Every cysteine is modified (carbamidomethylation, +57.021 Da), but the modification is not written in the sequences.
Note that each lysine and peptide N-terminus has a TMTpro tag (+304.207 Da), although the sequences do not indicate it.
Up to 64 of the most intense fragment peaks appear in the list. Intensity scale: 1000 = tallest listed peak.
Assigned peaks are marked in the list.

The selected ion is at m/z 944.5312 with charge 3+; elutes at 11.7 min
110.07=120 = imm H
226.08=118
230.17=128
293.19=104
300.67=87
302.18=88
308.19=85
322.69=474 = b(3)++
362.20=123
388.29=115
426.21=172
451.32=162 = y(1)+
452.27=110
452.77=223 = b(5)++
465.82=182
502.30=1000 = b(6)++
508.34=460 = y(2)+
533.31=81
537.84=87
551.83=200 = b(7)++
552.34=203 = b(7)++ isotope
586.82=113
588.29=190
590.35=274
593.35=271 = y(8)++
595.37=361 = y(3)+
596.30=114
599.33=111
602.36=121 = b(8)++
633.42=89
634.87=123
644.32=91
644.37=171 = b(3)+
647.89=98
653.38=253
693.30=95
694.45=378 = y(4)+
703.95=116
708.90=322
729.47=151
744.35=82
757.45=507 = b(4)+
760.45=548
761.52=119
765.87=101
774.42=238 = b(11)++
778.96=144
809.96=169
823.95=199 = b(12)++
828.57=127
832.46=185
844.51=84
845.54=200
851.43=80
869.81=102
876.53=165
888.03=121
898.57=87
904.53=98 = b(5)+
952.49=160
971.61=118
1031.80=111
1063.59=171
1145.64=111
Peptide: TTHLFVVTTENVQSYIVSGK
ID confidence: 0.99
Runners-up: nothing close
Modifications: only the fixed ones
Molecular formula: C116[13C]14H209N27[15N]4O38
Theoretical neutral mass: 2830.5726 Da
Share of listed intensity explained: 44%
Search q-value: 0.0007
Species: Homo sapiens
Residues whose order the peaks leave open: T1-H3, T9-N11, Q13-I16

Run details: The specimen is from Homo sapiens. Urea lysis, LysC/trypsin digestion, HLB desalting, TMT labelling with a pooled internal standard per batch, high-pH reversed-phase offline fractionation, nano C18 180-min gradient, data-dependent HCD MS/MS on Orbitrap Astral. Sample conditions: run type: fraction series; material: spinal cord tissue; extract: high-pH reversed-phase peptide fraction; fraction: 23. Enzyme used for proteolysis: trypsin. The instrument in this experiment was Orbitrap Astral; ions were fragmented by HCD.